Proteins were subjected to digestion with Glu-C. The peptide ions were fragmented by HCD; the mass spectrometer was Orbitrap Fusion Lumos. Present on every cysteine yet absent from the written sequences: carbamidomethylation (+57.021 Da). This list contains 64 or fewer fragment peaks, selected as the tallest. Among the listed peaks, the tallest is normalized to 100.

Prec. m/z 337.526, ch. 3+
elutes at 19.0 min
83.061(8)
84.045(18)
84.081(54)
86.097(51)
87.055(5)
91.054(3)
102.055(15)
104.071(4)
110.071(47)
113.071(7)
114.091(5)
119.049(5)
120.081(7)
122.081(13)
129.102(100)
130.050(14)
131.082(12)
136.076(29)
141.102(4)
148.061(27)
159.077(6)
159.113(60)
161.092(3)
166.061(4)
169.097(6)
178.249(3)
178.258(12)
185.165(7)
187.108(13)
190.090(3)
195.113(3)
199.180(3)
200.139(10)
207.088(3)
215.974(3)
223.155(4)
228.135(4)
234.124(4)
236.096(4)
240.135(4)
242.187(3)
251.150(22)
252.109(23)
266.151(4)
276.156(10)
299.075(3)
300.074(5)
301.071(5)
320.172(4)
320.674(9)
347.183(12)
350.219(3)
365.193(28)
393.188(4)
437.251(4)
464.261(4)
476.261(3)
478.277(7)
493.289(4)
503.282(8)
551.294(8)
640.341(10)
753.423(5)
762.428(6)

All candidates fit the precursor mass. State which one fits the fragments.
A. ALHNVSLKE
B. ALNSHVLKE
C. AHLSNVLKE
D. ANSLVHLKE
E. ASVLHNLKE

The answer is E. Compare the matched b and y ions: 2 for A, 2 for B, 2 for C, 2 for D and 7 for E.

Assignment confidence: very strong
Peaks accounted for:
E-H2O immonium: 84.045
K-NH3 immonium: 84.081
L/I immonium: 86.097
N immonium: 87.055
E immonium: 102.055
H immonium: 110.071
y1-H2O: 130.050
a2: 131.082
y1: 148.061
b2: 159.077
b3-H2O: 240.135
y2: 276.156
y5++: 320.674
int(VLH): 350.219
int(LHN): 365.193
int(SVLH): 437.251
int(VLHN): 464.261
int(LHNL): 478.277
int(HNLK): 493.289
y4: 503.282
y5: 640.341
y6: 753.423